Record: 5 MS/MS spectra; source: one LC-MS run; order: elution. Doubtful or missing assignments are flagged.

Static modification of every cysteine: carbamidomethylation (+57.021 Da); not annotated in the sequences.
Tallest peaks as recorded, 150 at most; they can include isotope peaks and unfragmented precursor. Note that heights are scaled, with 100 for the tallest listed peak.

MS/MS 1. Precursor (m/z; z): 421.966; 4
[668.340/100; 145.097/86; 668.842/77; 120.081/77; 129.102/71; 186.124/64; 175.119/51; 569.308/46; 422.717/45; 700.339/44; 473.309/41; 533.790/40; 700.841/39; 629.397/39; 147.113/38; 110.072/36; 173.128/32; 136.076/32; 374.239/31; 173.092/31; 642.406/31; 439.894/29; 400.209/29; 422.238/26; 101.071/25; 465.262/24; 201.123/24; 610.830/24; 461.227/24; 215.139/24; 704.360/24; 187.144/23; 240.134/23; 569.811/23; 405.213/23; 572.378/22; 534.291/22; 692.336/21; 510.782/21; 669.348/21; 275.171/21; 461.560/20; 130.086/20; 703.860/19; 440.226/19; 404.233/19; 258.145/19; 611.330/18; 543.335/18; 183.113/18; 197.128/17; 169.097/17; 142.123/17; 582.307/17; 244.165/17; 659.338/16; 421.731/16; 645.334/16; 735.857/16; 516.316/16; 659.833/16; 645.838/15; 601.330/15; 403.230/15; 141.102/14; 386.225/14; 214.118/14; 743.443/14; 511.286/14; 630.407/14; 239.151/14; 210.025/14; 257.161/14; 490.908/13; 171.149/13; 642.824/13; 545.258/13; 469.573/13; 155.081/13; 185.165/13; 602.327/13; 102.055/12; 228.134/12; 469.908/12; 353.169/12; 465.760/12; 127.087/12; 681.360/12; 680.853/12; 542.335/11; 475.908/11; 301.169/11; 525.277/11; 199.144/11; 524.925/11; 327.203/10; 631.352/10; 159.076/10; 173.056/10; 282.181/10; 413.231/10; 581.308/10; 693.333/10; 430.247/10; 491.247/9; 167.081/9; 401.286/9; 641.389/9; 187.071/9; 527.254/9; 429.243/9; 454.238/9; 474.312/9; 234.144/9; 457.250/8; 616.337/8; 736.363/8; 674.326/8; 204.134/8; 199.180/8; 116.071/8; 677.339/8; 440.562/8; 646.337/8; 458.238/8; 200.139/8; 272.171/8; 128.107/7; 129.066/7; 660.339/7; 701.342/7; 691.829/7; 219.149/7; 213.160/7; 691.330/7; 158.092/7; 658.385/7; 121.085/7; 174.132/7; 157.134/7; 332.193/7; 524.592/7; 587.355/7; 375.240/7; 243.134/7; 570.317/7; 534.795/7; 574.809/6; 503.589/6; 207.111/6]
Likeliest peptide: ITAS(+27.99)M(+15.99)AHNREELLR
How sure: very likely
Explained peaks: 175.119 y1; 401.286 y3; 465.262 y7++; 533.790 y8++; 569.308 y9++; 642.824 y10++; 700.339 y11++; 735.857 y12++; 490.908 y12+++; 524.592 y13+++; 215.139 b2; 158.092 y1-NH3; 525.277 y8-NH3++; 610.830 y10-CH4SO++; 668.340 y11-CH4SO++; 691.330 y11-H2O++; 691.829 y11-NH3++; 703.860 y12-CH4SO++; 197.128 b2-H2O; 692.336 b7-CH4SO; 187.144 a2; 102.055 Imm-E; 110.072 Imm-H; 465.760 y7++ isotope; 524.925 y13+++ isotope; 534.291 y8++ isotope; 534.795 y8++ 2nd isotope; 569.811 y9++ isotope; 570.317 y9++ 2nd isotope; 611.330 y10-CH4SO++ isotope; 668.842 y11-CH4SO++ isotope; 669.348 y11-CH4SO++ 2nd isotope; 693.333 b7-CH4SO isotope; 700.841 y11++ isotope; 701.342 y11++ 2nd isotope; 704.360 y12-CH4SO++ isotope; 736.363 y12++ isotope

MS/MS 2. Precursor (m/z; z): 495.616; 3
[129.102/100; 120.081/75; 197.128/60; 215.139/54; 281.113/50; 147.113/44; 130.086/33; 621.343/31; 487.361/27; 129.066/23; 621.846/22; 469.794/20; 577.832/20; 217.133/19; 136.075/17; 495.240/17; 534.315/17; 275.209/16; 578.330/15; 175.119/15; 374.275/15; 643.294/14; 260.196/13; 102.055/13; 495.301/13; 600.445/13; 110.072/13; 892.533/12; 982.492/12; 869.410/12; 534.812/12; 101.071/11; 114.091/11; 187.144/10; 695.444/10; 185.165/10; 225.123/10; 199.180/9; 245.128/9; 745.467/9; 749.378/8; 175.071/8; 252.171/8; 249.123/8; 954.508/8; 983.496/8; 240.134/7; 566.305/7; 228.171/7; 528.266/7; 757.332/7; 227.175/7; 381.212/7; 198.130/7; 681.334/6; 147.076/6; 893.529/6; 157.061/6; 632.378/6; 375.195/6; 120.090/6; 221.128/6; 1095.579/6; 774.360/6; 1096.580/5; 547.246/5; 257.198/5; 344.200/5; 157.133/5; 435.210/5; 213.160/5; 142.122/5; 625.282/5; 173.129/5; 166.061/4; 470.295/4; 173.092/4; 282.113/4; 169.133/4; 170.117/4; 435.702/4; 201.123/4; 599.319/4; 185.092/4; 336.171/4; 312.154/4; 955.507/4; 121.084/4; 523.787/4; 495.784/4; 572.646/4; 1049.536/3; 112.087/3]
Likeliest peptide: (+27.99)-IKEEDNQLIVKK
How sure: very likely
Explained peaks: 147.113 y1; 275.209 y2; 374.275 y3; 487.361 y4; 600.445 y5; 528.266 b4; 643.294 b5; 757.332 b6; 129.102 y1-H2O; 130.086 y1-NH3; 257.198 y2-H2O; 252.171 b2-H2O; 381.212 b3-H2O; 625.282 b5-H2O; 114.091 a1; 101.071 Imm-Q; 102.055 Imm-E

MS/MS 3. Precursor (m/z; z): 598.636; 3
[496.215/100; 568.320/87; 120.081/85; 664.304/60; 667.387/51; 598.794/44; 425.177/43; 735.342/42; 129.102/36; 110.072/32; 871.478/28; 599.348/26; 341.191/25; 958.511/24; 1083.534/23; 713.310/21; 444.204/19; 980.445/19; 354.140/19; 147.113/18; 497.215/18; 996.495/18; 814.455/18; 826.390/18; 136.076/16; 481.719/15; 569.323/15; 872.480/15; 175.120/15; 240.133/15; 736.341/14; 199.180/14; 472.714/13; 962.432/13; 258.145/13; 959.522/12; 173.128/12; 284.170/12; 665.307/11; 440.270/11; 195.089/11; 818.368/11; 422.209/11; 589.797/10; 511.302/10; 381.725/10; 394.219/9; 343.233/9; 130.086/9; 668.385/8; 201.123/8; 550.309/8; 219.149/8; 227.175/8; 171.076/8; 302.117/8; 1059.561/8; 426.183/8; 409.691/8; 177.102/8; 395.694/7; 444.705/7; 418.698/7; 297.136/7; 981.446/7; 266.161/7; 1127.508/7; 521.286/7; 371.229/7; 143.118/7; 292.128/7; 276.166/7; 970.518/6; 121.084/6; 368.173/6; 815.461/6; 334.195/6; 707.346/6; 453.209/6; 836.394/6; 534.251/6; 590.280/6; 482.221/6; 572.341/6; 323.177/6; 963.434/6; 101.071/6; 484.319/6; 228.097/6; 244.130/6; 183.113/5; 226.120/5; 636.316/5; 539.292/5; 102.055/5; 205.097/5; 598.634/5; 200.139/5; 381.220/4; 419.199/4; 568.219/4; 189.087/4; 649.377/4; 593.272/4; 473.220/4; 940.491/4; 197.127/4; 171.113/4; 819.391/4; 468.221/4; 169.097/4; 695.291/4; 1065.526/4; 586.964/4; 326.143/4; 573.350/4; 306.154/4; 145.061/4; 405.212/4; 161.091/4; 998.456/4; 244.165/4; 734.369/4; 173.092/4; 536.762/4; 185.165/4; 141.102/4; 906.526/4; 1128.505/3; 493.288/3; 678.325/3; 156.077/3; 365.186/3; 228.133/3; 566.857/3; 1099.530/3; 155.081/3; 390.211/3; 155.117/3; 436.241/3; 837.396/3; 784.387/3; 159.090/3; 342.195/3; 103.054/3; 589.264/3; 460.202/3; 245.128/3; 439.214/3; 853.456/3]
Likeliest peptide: (+27.99)-TSHAAPAATSGFVGAVGHK
How sure: likely
Other candidates: TS(+27.99)HAAPAATSGFVGAVGHK, long shot
Explained peaks, taking the likeliest candidate: 147.113 y1; 284.170 y2; 341.191 y3; 511.302 y5; 568.320 y6; 667.387 y7; 334.195 y7++; 814.455 y8; 871.478 y9; 436.241 y9++; 958.511 y10; 1059.561 y11; 354.140 b3; 425.177 b4; 496.215 b5; 593.272 b6; 297.136 b6++; 664.304 b7; 735.342 b8; 368.173 b8++; 836.394 b9; 418.698 b9++; 980.445 b11; 1127.508 b12; 129.102 y1-H2O; 130.086 y1-NH3; 266.161 y2-H2O; 940.491 y10-H2O; 818.368 b9-H2O; 409.691 b9-H2O++; 453.209 b10-H2O++; 962.432 b11-H2O; 481.719 b11-H2O++; 102.055 a1; 189.087 a2; 326.143 a3; 468.221 a5; 707.346 a8; 598.634 precursor+++; 141.102 internal AP-CO; 143.118 internal AV-CO; 145.061 internal SG; 155.081 internal AT-H2O; 169.097 internal AP; 171.113 internal AV; 173.092 internal AT; 177.102 internal GF-CO; 195.089 internal GH; 205.097 internal GF; 226.120 internal AAT-H2O; 228.133 internal VGA; 240.133 internal AAP; 244.130 internal AAT; 292.128 internal SGF; 110.072 Imm-H; 120.081 Imm-F; 121.084 Imm-F isotope; 342.195 y3 isotope; 419.199 b9++ isotope; 426.183 b4 isotope; 482.221 b11-H2O++ isotope; 497.215 b5 isotope; 569.323 y6 isotope; 665.307 b7 isotope; 668.385 y7 isotope; 736.341 b8 isotope; 815.461 y8 isotope; 837.396 b9 isotope; 872.480 y9 isotope; 959.522 y10 isotope; 963.434 b11-H2O isotope; 981.446 b11 isotope; 1128.505 b12 isotope

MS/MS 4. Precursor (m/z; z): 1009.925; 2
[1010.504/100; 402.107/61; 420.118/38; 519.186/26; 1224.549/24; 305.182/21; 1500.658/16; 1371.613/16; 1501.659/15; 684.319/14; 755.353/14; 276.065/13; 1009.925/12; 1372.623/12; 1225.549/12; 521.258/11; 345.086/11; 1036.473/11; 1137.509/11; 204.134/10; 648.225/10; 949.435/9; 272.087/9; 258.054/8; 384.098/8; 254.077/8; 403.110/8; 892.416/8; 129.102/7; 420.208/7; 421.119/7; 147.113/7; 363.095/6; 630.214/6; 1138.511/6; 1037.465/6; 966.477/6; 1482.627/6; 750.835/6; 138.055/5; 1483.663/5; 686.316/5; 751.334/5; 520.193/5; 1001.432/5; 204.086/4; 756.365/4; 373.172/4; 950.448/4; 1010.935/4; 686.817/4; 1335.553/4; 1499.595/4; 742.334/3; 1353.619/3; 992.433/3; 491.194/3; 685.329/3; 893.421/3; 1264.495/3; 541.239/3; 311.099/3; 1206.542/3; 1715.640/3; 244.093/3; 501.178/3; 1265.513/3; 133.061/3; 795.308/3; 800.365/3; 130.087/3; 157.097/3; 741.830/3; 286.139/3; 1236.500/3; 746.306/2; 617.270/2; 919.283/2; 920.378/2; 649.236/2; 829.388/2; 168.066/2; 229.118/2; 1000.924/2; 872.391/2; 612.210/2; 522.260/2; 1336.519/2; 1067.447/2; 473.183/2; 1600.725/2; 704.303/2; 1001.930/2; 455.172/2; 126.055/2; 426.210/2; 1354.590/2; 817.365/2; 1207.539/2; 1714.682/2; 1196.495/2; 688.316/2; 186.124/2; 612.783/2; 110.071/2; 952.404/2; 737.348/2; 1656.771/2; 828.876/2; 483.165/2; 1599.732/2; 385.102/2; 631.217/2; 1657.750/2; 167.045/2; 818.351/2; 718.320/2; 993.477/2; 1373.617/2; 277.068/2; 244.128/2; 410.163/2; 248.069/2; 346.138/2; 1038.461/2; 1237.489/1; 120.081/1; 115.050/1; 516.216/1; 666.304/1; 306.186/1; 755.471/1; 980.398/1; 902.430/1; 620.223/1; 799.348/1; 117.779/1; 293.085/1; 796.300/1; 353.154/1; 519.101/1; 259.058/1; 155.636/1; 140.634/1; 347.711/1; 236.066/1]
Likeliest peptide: (+27.99)-SCSGVEFSTSGHAYTDTGK
How sure: very likely
Explained peaks: 147.113 y1; 204.134 y2; 305.182 y3; 420.208 y4; 521.258 y5; 684.319 y6; 755.353 y7; 892.416 y8; 949.435 y9; 1036.473 y10; 1137.509 y11; 1224.549 y12; 612.783 y12++; 1371.613 y13; 686.316 y13++; 1500.658 y14; 750.835 y14++; 1599.732 y15; 800.365 y15++; 1656.771 y16; 828.876 y16++; 872.391 y17++; 952.404 y18++; 276.065 b2; 363.095 b3; 420.118 b4; 519.186 b5; 648.225 b6; 795.308 b7; 1264.495 b12; 1714.682 b16; 129.102 y1-H2O; 130.087 y1-NH3; 186.124 y2-H2O; 666.304 y6-H2O; 737.348 y7-H2O; 1206.542 y12-H2O; 1353.619 y13-H2O; 1354.590 y13-NH3; 1482.627 y14-H2O; 741.830 y14-H2O++; 742.334 y14-NH3++; 258.054 b2-H2O; 345.086 b3-H2O; 402.107 b4-H2O; 501.178 b5-H2O; 630.214 b6-H2O; 248.069 a2; 491.194 a5; 1236.500 a12; 1000.924 precursor-H2O++; 1009.925 precursor++; 157.097 internal GV; 229.118 internal VE; 244.128 internal SGV; 286.139 internal GVE; 353.154 internal SGHA; 373.172 internal SGVE; 110.071 Imm-H; 120.081 Imm-F; 259.058 b2-H2O isotope; 277.068 b2 isotope; 306.186 y3 isotope; 403.110 b4-H2O isotope; 421.119 b4 isotope; 520.193 b5 isotope; 522.260 y5 isotope; 631.217 b6-H2O isotope; 685.329 y6 isotope; 686.817 y13++ isotope; 751.334 y14++ isotope; 893.421 y8 isotope; 1001.432 precursor-H2O++ isotope; 1001.930 precursor-H2O++ 2nd isotope; 1138.511 y11 isotope; 1207.539 y12-H2O isotope; 1225.549 y12 isotope; 1372.623 y13 isotope; 1373.617 y13 2nd isotope; 1501.659 y14 isotope; 1600.725 y15 isotope

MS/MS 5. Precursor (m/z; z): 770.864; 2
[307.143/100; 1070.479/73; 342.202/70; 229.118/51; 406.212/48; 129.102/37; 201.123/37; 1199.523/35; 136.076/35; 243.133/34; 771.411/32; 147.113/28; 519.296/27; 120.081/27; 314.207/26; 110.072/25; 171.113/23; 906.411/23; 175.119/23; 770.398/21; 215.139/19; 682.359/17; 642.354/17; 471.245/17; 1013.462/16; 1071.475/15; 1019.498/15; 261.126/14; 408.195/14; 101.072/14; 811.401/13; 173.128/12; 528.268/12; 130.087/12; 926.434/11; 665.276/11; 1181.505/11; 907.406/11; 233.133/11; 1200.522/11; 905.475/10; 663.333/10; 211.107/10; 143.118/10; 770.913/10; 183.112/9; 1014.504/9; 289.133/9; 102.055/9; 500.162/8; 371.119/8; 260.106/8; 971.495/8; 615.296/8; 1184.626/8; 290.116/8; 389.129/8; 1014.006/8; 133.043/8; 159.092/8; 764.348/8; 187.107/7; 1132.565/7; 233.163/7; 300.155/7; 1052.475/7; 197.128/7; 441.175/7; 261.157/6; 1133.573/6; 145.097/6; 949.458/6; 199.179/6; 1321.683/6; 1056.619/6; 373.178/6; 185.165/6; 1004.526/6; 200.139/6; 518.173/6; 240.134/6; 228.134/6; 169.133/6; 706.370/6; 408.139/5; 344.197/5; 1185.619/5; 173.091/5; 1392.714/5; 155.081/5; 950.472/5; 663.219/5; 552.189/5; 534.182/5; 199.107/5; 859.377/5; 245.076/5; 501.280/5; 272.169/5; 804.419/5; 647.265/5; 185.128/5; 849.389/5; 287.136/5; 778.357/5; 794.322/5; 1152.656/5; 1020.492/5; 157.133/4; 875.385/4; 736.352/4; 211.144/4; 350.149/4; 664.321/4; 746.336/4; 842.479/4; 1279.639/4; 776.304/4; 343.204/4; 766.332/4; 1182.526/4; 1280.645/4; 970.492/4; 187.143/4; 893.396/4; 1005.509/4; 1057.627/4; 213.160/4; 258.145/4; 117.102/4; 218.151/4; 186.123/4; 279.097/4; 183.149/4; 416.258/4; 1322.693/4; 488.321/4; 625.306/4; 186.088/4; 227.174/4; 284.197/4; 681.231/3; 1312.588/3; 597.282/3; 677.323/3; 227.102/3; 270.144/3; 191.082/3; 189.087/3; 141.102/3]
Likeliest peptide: (+27.99)-SILEGSDEYLVCK
How sure: very likely
Explained peaks: 147.113 y1; 307.143 y2; 406.212 y3; 519.296 y4; 682.359 y5; 811.401 y6; 926.434 y7; 1013.462 y8; 1070.479 y9; 1199.523 y10; 229.118 b2; 342.202 b3; 471.245 b4; 528.268 b5; 615.296 b6; 129.102 y1-H2O; 130.087 y1-NH3; 289.133 y2-H2O; 290.116 y2-NH3; 1052.475 y9-H2O; 1181.505 y10-H2O; 211.107 b2-H2O; 597.282 b6-H2O; 201.123 a2; 314.207 a3; 185.165 internal LV-CO; 199.179 internal IL-CO; 213.160 internal LV; 215.139 internal LE-CO; 227.174 internal IL; 243.133 internal LE; 245.076 internal DE; 260.106 internal VC; 300.155 internal LEG; 389.129 internal EGSD; 408.139 internal DEY; 102.055 Imm-E; 133.043 Imm-C(cam); 136.076 Imm-Y; 343.204 b3 isotope; 1071.475 y9 isotope; 1200.522 y10 isotope

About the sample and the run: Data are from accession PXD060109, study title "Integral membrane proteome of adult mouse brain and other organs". This one is from Mus musculus. Conditions of this sample: genotype: wild type; material: spleen; extract: integral membrane fraction (carbonate-extracted); time: adult. The proteins were cleaved with trypsin.